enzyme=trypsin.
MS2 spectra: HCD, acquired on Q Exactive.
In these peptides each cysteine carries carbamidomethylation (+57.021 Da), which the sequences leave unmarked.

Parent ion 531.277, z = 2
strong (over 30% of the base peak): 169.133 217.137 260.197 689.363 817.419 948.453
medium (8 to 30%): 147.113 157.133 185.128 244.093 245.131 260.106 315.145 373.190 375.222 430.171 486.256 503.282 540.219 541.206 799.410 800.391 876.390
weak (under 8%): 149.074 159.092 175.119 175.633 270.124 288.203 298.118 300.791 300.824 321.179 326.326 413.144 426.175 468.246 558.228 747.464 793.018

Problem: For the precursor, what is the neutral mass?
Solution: 1060.539 Da, which is the difference m/z − 1.00728 multiplied by 2.

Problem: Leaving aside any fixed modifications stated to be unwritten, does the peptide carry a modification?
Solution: None.

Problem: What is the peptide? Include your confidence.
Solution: IMQWQDIK, 0.99

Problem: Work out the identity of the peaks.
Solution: y(1) = 147.113, imm W = 159.092, a(2) = 217.137, internal-QD = 244.093, b(2) = 245.131, internal-MQ = 260.106, y(2) = 260.197, internal-QW = 315.145, b(3) = 373.190, y(3) = 375.222, internal-WQD = 430.171, y(4)-NH3 = 486.256, y(4) = 503.282, internal-QWQD = 558.228, y(5) = 689.363, y(6)-H2O = 799.410, y(6)-NH3 = 800.391, y(6) = 817.419, y(7) = 948.453

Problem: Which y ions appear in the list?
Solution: y1, y2, y3, y4, y5, y6 and y7.

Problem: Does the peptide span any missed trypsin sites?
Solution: The peptide contains none.

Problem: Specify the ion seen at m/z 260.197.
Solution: m/z 260.197 corresponds to y(2), i.e. the last 2 residues (IK), charge 1+.